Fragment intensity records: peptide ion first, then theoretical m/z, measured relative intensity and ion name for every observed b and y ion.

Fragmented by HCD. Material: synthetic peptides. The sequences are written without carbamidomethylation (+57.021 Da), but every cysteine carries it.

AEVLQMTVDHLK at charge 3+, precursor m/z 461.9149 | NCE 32
147.113 10 y1
201.087 100 b2
260.197 11 y2
300.155 31 b3
306.179 3 y5(2+)
356.703 7 y6(2+)
397.256 33 y3
413.239 9 b4
422.223 4 y7(2+)
486.253 7 y8(2+)
512.283 32 y4
541.298 4 b5
542.795 12 y9(2+)
592.329 5 y10(2+)
611.351 30 y5
672.339 1 b6
712.399 54 y6
843.439 58 y7
971.498 17 y8
1084.582 5 y9

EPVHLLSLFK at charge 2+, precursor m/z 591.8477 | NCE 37
147.113 100 y1
227.103 11 b2
294.181 94 y2
326.171 1 b3
407.265 14 y3
429.266 49 y7(2+)
463.230 10 b4
478.800 4 y8(2+)
494.297 34 y4
527.326 5 y9(2+)
576.314 9 b5
607.381 34 y5
689.398 5 b6
720.465 32 y6
776.430 5 b7
857.524 22 y7
889.514 2 b8
956.593 6 y8

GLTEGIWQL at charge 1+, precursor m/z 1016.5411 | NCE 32
171.113 14 b2
260.160 46 y2
272.160 41 b3
401.203 37 b4
446.240 89 y3
458.225 100 b5
571.309 58 b6
757.388 70 b7
885.446 27 b8

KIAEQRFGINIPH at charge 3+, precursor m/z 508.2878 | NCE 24
156.077 25 y1
253.130 50 y2
541.299 25 y9(2+)
579.325 25 b10(2+)
635.867 38 b11(2+)
641.339 100 y11(2+)
684.393 12 b12(2+)
697.881 75 y12(2+)

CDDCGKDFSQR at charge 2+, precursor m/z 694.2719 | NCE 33
175.119 32 y1
276.065 49 b2
303.178 17 y2
390.210 38 y3
391.092 66 b3
419.214 8 y7(2+)
499.230 77 y8(2+)
537.278 79 y4
551.122 10 b4
556.743 85 y9(2+)
608.144 7 b5
614.257 33 y10(2+)
652.305 100 y5
736.239 7 b6
780.400 23 y6
837.421 85 y7
851.266 28 b7
997.452 47 y8
1112.479 41 y9
1227.506 10 y10

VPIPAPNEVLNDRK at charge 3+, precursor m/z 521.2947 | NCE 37
147.113 3 y1
197.128 36 b2
303.214 17 y2
310.213 5 b3
323.188 3 y5(2+)
418.241 5 y3
478.302 10 b5
494.265 6 y8(2+)
532.284 26 y4
542.791 100 y9(2+)
578.309 19 y10(2+)
626.836 31 y11(2+)
645.368 46 y5
683.378 4 y12(2+)
689.398 5 b7
744.436 23 y6
818.441 7 b8
873.479 17 y7
987.522 21 y8
1084.575 37 y9
1155.612 6 y10
1252.664 6 y11

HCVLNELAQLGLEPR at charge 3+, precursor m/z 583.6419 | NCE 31
175.119 5 y1
272.172 36 y2
298.097 4 b2
312.650 2 b5(2+)
377.171 24 b6(2+)
397.165 5 b3
401.214 8 y3
433.713 18 b7(2+)
469.232 11 b8(2+)
510.249 11 b4
514.298 11 y4
571.320 100 y5
589.803 6 b10(2+)
624.292 16 b5
684.404 43 y6
753.335 72 b6
812.462 30 y7
866.419 24 b7
883.500 26 y8
937.456 20 b8
1065.515 19 b9

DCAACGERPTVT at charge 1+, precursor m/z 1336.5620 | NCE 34
276.065 18 b2
347.102 100 b3
417.234 60 y4
418.139 87 b4
573.336 81 y5
578.170 33 b5
635.191 13 b6
759.400 18 y7
764.234 20 b7
920.335 77 b8
1221.535 29 y11

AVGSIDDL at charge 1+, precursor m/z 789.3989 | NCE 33
171.113 39 b2
228.134 61 b3
247.129 15 y2
315.166 100 b4
362.156 33 y3
428.250 29 b5
475.240 26 y4
543.277 26 b6
562.272 12 y5
619.293 38 y6
658.304 26 b7
718.362 17 y7

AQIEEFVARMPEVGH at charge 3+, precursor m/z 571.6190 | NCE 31
156.077 74 y1
200.103 100 b2
213.098 47 y2
312.167 18 y3
313.187 9 b3
413.205 1 y7(2+)
441.209 3 y4
442.230 2 b4
448.724 9 y8(2+)
498.258 7 y9(2+)
522.777 1 b9(2+)
538.262 17 y5
571.792 30 y10(2+)
636.314 31 y11(2+)
636.824 19 b11(2+)
669.302 5 y6
700.835 60 y12(2+)
701.345 47 b12(2+)
757.377 83 y13(2+)
825.404 6 y7
896.441 17 y8
995.509 8 y9
1142.578 6 y10
1271.620 4 y11
1272.641 3 b11

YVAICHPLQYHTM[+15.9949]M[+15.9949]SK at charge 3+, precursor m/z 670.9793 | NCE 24
263.139 26 b2
334.176 15 b3
447.260 3 b4
629.263 3 y5
634.294 11 y10(2+)
702.824 10 y11(2+)
744.350 2 b6
766.322 2 y6
782.839 28 y12(2+)
839.381 20 y13(2+)
874.899 100 y14(2+)
924.434 8 y15(2+)
1267.581 5 y10

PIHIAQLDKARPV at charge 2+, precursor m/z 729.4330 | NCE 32
211.144 2 b2
215.139 6 y2
348.203 50 b3
371.240 4 y3
442.277 6 y4
461.287 17 b4
499.293 3 y9(2+)
532.324 11 b5
555.835 6 y10(2+)
570.372 24 y5
622.367 16 b11(2+)
624.365 100 y11(2+)
660.383 8 b6
680.907 14 y12(2+)
685.399 14 y6
773.467 3 b7
798.483 16 y7
888.494 4 b8
926.542 25 y8
997.579 89 y9
1110.663 46 y10
1247.722 13 y11